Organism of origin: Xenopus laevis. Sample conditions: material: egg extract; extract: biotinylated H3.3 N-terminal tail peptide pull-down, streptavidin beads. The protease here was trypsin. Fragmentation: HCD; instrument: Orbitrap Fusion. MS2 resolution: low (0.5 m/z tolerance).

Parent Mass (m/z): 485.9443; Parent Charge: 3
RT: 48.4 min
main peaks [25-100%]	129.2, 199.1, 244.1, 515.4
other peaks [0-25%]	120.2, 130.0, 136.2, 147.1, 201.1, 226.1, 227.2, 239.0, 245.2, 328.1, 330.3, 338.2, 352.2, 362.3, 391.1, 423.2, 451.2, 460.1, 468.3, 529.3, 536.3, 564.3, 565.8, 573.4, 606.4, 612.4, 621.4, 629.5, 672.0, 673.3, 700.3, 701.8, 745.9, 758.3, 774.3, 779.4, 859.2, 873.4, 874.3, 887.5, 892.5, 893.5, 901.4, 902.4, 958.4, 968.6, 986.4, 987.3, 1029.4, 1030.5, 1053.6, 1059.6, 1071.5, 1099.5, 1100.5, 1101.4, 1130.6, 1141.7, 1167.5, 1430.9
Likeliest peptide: ILVTHLSYDGIPK
Assignment confidence: 0.99
Error: -1.5 ppm
Backbone bonds with an ion: 9 of 12
Measured neutral mass: 1454.811 Da
Matched peaks:
129.2 → y1-H2O+
136.2 → imm. Y
147.1 → y1+
199.1 → a2+
226.1 → y2-H2O+
244.1 → y2+
330.3 → b6-H2O++
515.4 → y9++
529.3 → y5+
536.3 → a5+
564.3 → b5+
565.8 → y10++
606.4 → y11-H2O++
672.0 → y12++
779.4 → y7+
892.5 → y8+
893.5 → y8+ 13C
1029.4 → y9+
1030.5 → y9+ 13C
1099.5 → b10+
1100.5 → b10+ 13C
1130.6 → y10+